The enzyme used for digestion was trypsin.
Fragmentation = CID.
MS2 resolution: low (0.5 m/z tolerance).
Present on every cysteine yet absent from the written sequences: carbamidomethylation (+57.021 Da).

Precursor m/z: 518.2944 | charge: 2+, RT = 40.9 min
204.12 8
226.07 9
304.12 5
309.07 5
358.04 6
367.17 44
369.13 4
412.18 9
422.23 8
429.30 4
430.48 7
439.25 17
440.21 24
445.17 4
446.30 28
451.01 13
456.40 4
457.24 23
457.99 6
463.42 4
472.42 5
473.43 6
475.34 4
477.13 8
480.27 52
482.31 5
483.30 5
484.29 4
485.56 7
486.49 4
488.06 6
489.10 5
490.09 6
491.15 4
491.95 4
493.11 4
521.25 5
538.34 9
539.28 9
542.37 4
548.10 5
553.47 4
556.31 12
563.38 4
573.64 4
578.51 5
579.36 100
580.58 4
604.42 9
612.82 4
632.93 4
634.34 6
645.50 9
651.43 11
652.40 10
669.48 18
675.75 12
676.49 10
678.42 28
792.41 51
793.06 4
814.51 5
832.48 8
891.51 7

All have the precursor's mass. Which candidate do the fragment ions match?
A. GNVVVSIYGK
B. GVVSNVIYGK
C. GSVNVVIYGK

C, which is GSVNVVIYGK. Matched b and y ions stand at 7 for A, 10 for B and 14 for C.

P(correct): 99%
Annotated peaks:
ion	m/z
y2	204.12
b3-H2O	226.07
y3	367.17
a5	429.30
b5-H2O	439.25
b5-NH3	440.21
y8++	446.30
b5	457.24
y4	480.27
b6-H2O	538.34
b6	556.31
y5	579.36
b7-H2O	651.43
b7	669.48
y6	678.42
y7	792.41
b8-H2O	814.51
b8	832.48
y8	891.51